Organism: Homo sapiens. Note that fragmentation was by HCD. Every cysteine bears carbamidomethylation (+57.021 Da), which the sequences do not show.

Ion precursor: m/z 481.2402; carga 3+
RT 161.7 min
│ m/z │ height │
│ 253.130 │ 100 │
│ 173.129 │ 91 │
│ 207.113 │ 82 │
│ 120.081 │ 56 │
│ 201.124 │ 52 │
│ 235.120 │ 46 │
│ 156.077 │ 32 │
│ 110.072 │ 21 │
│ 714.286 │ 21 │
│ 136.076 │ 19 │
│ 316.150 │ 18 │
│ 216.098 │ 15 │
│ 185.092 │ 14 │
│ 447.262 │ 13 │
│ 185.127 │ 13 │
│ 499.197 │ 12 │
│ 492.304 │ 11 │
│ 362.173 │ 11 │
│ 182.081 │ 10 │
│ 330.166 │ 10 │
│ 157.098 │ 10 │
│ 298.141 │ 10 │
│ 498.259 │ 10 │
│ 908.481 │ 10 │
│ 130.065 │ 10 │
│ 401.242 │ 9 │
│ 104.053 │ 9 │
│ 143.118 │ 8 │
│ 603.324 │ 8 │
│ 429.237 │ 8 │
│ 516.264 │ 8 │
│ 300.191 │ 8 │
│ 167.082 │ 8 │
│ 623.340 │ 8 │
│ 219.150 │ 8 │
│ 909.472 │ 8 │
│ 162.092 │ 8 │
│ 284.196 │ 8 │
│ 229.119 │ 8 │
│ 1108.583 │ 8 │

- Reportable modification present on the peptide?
  No, none.

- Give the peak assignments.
  y1 +H at 156.077; y2 +P at 253.130; y4 +MD at 499.197; y6 +SQ at 714.286; b2 +SI at 201.124; b3 +V at 300.191; b4 +T at 401.242; b5 +D at 516.264; y2-H2O at 235.120; b5-H2O at 498.259; a2 at 173.129; internal SQ at 216.098; internal DL at 229.119; internal VTD-H2O at 298.141; internal VTD at 316.150; internal TDL at 330.166; internal IVTD at 429.237; Imm-M at 104.053; Imm-H at 110.072

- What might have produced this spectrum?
  SIVTDLVSQMDPH
ID confidence: confident
Could also be: -